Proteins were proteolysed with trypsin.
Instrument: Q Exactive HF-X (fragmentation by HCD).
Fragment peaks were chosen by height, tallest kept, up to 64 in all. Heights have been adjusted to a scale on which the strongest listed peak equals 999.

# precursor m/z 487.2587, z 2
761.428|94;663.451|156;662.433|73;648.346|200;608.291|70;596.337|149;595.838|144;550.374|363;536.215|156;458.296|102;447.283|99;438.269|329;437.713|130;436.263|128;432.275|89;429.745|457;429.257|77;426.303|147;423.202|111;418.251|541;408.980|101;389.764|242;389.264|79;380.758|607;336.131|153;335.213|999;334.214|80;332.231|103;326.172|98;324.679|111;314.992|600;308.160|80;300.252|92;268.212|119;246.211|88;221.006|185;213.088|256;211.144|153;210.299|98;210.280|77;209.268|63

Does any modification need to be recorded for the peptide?
Yep: a SILAC label on K4, phosphorylation on T5 and a heavy SILAC label on R8.

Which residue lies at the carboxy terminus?
Arginine, i.e. R.

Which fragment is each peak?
{"335.21": "y(3) +PGR(+6)", "648.35": "y(5) +K(+4)T(ph)", "324.68": "y(5)++", "761.43": "y(6) +L", "429.75": "y(7)++ +P", "213.09": "b(2) +DP", "326.17": "b(3) +L", "458.30": "b(4) +K(+4)", "418.25": "y(4)-H3PO4", "550.37": "y(5)-H3PO4", "663.45": "y(6)-H3PO4", "332.23": "y(6)-H3PO4++", "380.76": "y(7)-H3PO4++", "308.16": "b(3)-H2O", "438.27": "precursor-H3PO4++", "211.14": "int(PL)", "246.21": "int(LK(+4))"}

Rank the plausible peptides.
- DPLK(+4)T(ph)PGR(+6): 99%

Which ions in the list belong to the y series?
y3, y5, y6 and y7.